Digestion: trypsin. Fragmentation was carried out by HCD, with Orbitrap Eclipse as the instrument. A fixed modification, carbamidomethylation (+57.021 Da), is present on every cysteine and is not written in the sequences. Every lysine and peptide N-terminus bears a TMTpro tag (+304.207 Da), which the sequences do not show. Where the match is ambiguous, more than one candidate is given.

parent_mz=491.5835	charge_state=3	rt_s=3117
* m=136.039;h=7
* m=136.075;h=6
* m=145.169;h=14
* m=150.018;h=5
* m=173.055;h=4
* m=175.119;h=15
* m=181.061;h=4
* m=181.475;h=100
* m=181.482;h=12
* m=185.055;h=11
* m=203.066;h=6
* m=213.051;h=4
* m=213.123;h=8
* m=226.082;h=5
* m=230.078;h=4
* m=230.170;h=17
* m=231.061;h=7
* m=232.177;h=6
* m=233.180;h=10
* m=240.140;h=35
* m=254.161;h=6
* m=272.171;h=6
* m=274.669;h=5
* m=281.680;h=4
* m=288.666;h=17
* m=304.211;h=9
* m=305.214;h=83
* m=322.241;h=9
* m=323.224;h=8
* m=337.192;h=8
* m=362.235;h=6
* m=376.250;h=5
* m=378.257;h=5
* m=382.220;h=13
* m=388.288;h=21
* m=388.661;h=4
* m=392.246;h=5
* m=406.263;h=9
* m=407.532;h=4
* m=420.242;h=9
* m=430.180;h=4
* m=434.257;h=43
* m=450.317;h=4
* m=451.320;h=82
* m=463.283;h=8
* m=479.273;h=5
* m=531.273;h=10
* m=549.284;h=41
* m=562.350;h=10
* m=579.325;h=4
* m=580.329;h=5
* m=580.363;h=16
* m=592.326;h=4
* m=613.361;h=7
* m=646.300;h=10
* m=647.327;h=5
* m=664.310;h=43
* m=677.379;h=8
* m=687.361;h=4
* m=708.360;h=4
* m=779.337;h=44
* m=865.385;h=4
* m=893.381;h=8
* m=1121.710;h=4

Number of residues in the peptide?
The peptide is 7 residues long.

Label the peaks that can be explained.
451.320  y1 +K
580.363  y2 +E
434.257  b1 +E
549.284  b2 +D
664.310  b3 +D
779.337  b4 +D
893.381  b5 +N
562.350  y2-H2O
281.680  y2-H2O²⁺
677.379  y3-NH3
531.273  b2-H2O
646.300  b3-H2O
406.263  a1
865.385  a5
305.214  cleaved tag

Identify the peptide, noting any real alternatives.
* EDDDNEK | high

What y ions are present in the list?
y1 and y2.

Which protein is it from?
Protein CDV3 (Cdv3, Q4VAA2, Mus musculus), residues 134 to 140.

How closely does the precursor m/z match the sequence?
The calculated m/z comes out at 491.5835, for an error of -0.1 ppm.

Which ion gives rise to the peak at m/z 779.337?
Peak at m/z 779.337, assigned b4: the first 4 residues (EDDD), charge 1+.